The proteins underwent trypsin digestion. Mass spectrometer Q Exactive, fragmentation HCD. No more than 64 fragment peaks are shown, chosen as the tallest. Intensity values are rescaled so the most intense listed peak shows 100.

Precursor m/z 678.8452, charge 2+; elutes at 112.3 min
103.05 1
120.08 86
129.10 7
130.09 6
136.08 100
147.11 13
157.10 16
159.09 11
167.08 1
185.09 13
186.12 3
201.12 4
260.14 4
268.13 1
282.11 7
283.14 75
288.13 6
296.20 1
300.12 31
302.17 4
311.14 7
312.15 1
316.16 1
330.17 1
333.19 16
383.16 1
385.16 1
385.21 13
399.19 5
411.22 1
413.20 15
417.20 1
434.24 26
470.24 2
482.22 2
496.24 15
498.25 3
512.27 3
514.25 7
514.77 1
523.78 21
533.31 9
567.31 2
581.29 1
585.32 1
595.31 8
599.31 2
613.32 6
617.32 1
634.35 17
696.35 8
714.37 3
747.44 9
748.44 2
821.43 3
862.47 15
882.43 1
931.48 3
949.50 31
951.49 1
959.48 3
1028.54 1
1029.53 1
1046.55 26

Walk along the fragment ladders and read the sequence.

The precursor has m/z 678.8452 and charge 2+, which gives a neutral mass of 1355.676 Da.

y ions: C-terminus first, starting mass water plus a proton (19.018):
y1 147.11: +128.09 = K
y2 333.19: +186.08 = W
y3 434.24: +101.05 = T
y4 533.31: +99.07 = V
y5 634.35: +101.04 = T
y6 747.44: +113.09 = L/I
y7 862.47: +115.03 = D
y8 949.50: +87.03 = S
y9 1046.55: +97.05 = P
Intact peptide (MH+) less the final y ion: 310.13 = possibly F + Y (order not shown)

Putting the steps together: (310.13 Da)PSDLTVTWK. This is not a full sequence. Any L could be I.

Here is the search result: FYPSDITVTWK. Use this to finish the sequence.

The gap of 310.13 is FY, calculated 310.132.
The peptide's calculated mass is 1355.676 Da.

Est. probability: 0.99
Fragment ions: 120.08 [imm F] | 129.10 [y1-H2O+] | 130.09 [y1-NH3+] | 136.08 [imm Y] | 147.11 [y1+] | 157.10 [internal PS-CO] | 159.09 [imm W] | 167.08 [internal PS-H2O] | 185.09 [internal PS] | 201.12 [internal TV] | 260.14 [internal TW-CO] | 282.11 [internal PSD-H2O] | 283.14 [a2+] | 288.13 [internal TW] | 300.12 [internal PSD] | 302.17 [internal TVT] | 311.14 [b2+] | 312.15 [internal DIT-H2O] | 316.16 [y2-NH3+] | 330.17 [internal DIT] | 333.19 [y2+] | 413.20 [internal PSDI] | 417.20 [internal SDIT] | 434.24 [y3+] | 514.25 [internal PSDIT] | 514.77 [y9-H2O++] | 523.78 [y9++] | 533.31 [y4+] | 613.32 [internal PSDITV] | 617.32 [y5-NH3+] | 634.35 [y5+] | 747.44 [y6+] | 862.47 [y7+] | 931.48 [y8-H2O+] | 949.50 [y8+] | 1028.54 [y9-H2O+] | 1029.53 [y9-NH3+] | 1046.55 [y9+]